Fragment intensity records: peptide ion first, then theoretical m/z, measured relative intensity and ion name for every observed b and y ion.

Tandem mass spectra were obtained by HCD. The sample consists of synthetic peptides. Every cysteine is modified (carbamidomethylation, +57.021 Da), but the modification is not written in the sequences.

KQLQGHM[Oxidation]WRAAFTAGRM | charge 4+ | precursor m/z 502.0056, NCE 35
150.058 (53) (y1);
257.161 (13) (b2);
346.696 (20) (b6++);
363.181 (48) (y3);
370.245 (12) (b3);
434.218 (100) (y4);
484.233 (25) (y12+++);
490.758 (23) (y9++);
503.240 (16) (y13+++);
535.266 (87) (y5);
583.621 (24) (y15+++);
583.798 (78) (y10++);
626.307 (43) (y16+++);
657.316 (72) (y11++);
662.341 (19) (b11++);
682.334 (29) (y6);
753.371 (13) (y7);
754.356 (47) (y13++);
786.399 (64) (b13++);
818.385 (24) (y14++);
824.408 (18) (y8)

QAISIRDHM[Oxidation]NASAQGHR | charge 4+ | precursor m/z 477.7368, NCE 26
156.593 (2) (y2++);
175.119 (16) (y1);
185.103 (9) (y3++);
200.103 (15) (b2);
249.133 (15) (y4++);
284.651 (14) (y5++);
312.178 (11) (y2);
313.187 (6) (b3);
328.167 (11) (y6++);
363.686 (3) (y7++);
369.199 (100) (y3);
375.505 (3) (y10+++);
394.861 (2) (b10+++);
420.707 (6) (y8++);
465.881 (6) (y12+++);
471.230 (17) (b13+++);
494.225 (14) (y9++);
497.258 (67) (y4);
503.576 (9) (y13+++);
532.587 (48) (y14+++);
532.923 (34) (b15+++);
562.754 (6) (y10++);
568.295 (52) (y5);
570.281 (68) (y15+++);
578.609 (2) (b16+++);
591.788 (3) (b10++);
593.960 (20) (y16+++);
627.306 (2) (b11++);
655.327 (67) (y6);
670.822 (6) (b12++);
698.318 (16) (y12++);
706.341 (19) (b13++);
726.364 (11) (y7);
798.881 (9) (b15++);
840.407 (13) (y8)

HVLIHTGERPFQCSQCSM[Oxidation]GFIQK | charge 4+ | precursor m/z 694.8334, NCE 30
147.113 (82) (y1);
237.135 (90) (b2);
275.171 (72) (y2);
300.684 (72) (b5++);
350.219 (45) (b3);
351.208 (32) (b6++);
388.255 (49) (y3);
463.303 (71) (b4);
472.590 (41) (b12+++);
493.725 (39) (y8++);
522.291 (32) (b9++);
525.933 (74) (b13+++);
535.324 (11) (y4);
554.944 (75) (b14+++);
592.345 (71) (y5);
597.630 (61) (b15+++);
600.362 (18) (b5);
650.974 (21) (b16+++);
708.381 (87) (b12++);
739.381 (63) (y6);
748.003 (19) (b19+++);
788.396 (54) (b13++);
826.413 (100) (y7);
831.912 (56) (b14++);
847.400 (23) (y21+++);
895.941 (63) (b15++);
986.443 (93) (y8);
1038.458 (26) (y17++);
1088.982 (21) (y18++);
1114.502 (22) (y9)

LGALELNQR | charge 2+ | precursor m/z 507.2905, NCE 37
171.113 (78) (b2);
175.119 (17) (y1);
242.150 (54) (b3);
303.178 (8) (y2);
355.234 (1) (b4);
386.719 (1) (y6++);
417.220 (26) (y3);
484.277 (2) (b5);
530.305 (73) (y4);
659.347 (100) (y5);
772.431 (49) (y6);
843.468 (28) (y7);
900.490 (79) (y8)

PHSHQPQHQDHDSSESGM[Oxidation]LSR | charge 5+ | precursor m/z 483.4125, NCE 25
175.119 (6) (y1);
188.121 (5) (y3++);
230.109 (1) (b4++);
235.119 (11) (b2);
261.639 (16) (y4++);
262.151 (47) (y2);
290.150 (8) (y5++);
294.138 (11) (b5++);
322.151 (1) (b3);
333.666 (6) (y6++);
375.235 (100) (y3);
398.180 (1) (b10+++);
398.187 (1) (y7++);
406.694 (3) (b7++);
441.703 (4) (y8++);
443.866 (3) (b11+++);
446.186 (1) (y12+++);
459.210 (5) (b4);
475.223 (2) (b8++);
482.208 (6) (b12+++);
511.219 (9) (b13+++);
522.270 (18) (y4);
534.558 (13) (y14+++);
539.252 (1) (b9++);
540.230 (13) (b14+++);
577.245 (17) (y15+++);
579.292 (12) (y5);
583.244 (41) (b15+++);
587.268 (5) (b5);
596.766 (2) (b10++);
609.596 (3) (y16+++);
612.254 (20) (b16+++);
631.262 (51) (b17+++);
665.295 (1) (b11++);
666.324 (6) (y6);
680.273 (9) (b18+++);
722.809 (3) (b12++);
766.325 (2) (b13++);
801.334 (3) (y14++);
809.841 (2) (b14++);
865.363 (1) (y15++);
874.362 (2) (b15++);
946.389 (6) (b17++)

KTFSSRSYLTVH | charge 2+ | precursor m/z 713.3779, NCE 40
156.077 (100) (y1);
230.150 (1) (b2);
255.145 (8) (y2);
356.193 (2) (y3);
469.277 (1) (y4);
479.243 (1) (b8++);
525.272 (1) (y9++);
535.785 (1) (b9++);
551.282 (1) (b5);
586.309 (1) (b10++);
632.340 (1) (y5);
707.383 (2) (b6);
794.416 (1) (b7);
957.479 (2) (b8);
962.505 (1) (y8);
1049.537 (2) (y9);
1070.563 (2) (b9);
1171.611 (3) (b10);
1196.606 (2) (y10);
1270.679 (2) (b11);
1297.654 (2) (y11)

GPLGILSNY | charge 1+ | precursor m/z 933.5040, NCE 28
155.081 (5) (b2);
182.081 (1) (y1);
268.166 (17) (b3);
296.124 (13) (y2);
325.187 (29) (b4);
383.156 (13) (y3);
438.271 (100) (b5);
496.240 (19) (y4);
551.355 (68) (b6);
609.324 (4) (y5);
638.387 (24) (b7);
666.346 (8) (y6);
752.430 (12) (b8);
779.430 (2) (y7);
876.483 (2) (y8)

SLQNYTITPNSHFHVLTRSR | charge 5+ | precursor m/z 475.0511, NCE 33
175.119 (13) (y1);
201.123 (19) (b2);
262.151 (2) (y2);
316.696 (2) (y5++);
329.182 (9) (b3);
366.230 (4) (y6++);
384.884 (4) (y9+++);
413.895 (7) (y10+++);
434.759 (15) (y7++);
451.909 (12) (y11+++);
484.260 (100) (y12+++);
508.293 (24) (y8++);
517.943 (33) (y13+++);
576.823 (19) (y9++);
589.320 (3) (y15+++);
606.288 (14) (b5);
620.339 (41) (y10++);
632.384 (2) (y5);
677.360 (51) (y11++);
707.336 (3) (b6);
725.887 (66) (y12++);
776.411 (20) (y13++);
820.420 (4) (b7)